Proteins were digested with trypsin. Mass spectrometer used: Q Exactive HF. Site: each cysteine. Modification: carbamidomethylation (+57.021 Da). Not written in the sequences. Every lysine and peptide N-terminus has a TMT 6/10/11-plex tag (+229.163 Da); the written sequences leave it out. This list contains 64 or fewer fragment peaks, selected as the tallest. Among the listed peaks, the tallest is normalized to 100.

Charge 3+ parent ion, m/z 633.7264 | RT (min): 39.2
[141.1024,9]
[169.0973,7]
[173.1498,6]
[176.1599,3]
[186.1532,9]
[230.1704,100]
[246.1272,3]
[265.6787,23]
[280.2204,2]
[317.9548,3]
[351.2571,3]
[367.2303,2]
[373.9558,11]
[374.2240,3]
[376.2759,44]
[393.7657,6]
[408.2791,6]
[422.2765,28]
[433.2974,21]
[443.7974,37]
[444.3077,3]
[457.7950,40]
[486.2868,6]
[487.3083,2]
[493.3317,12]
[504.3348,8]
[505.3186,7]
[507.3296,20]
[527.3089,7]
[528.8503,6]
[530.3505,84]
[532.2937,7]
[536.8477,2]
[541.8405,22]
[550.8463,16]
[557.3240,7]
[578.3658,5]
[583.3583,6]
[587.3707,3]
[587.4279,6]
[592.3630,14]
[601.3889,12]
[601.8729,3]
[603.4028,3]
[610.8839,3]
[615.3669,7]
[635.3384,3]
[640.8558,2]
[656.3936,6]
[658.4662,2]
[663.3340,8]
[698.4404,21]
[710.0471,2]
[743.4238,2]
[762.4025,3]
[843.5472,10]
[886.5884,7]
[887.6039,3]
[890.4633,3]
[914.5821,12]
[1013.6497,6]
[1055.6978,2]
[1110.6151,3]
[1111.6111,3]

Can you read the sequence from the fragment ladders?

In neutral form, the 3+ precursor at m/z 633.7264 has a mass of 1898.157 Da.

Take water plus a proton (19.018) as the start and read the y series from the C-terminus:
y1 376.2759: +357.2581 = K(+229.16)
y2 433.2974: +57.0215 = G
y3 530.3505: +97.0531 = P
y4 601.3889: +71.0384 = A
y5 698.4404: +97.0515 = P
Interval from the last y ion to the full peptide (MH+): 1200.72 = a stretch of undetermined residues

b ladder, starting at 1.007 for a proton, read from the N-terminus:
b1 587.4279: +586.4206 = K(+229.16) with the terminal +229.16
b2 658.4662: +71.0383 = A
b? 843.5472: +185.0810 = a gap that could be A + N, or G + Q
b? 914.5821: +71.0349 = A
b? 1013.6497: +99.0676 = V

Across the two ladders, b 1013.6497 to the complement of y 698.4404: 188.08 = a gap that could be G + M, or S + T

What the steps support is KA[185.0810 Da]AV[188.08 Da]PAPGK; they leave the rest open.

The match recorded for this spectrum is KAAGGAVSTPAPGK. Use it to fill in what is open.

AGG weighs 185.080, for the gap of 185.0810.
ST weighs 188.080, for the gap of 188.08.
The whole peptide comes to 1898.156 Da, against 1898.157 measured.

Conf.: firm, 99%
Explained peaks: y1 = 376.2759 | y2 = 433.2974 | y3 = 530.3505 | y3++ = 265.6787 | y4 = 601.3889 | y5 = 698.4404 | y10++ = 557.3240 | b1 = 587.4279 | b2 = 658.4662 | b4++ = 393.7657 | b5 = 843.5472 | b5++ = 422.2765 | b6 = 914.5821 | b6++ = 457.7950 | b7 = 1013.6497 | b7++ = 507.3296 | b8++ = 550.8463 | b8-H2O++ = 541.8405 | b9-H2O++ = 592.3630 | a6 = 886.5884 | PA-CO internal = 141.1024 | PA internal = 169.0973 | tag ion = 230.1704
Likely also present: GSASMVQK, 2+, precursor 633.37. Ions: b2 = 374.2240 | y2 = 504.3348 | b4 = 532.2937 | y3 = 603.4028 | b5 = 663.3340 | b6 = 762.4025 | b7 = 890.4633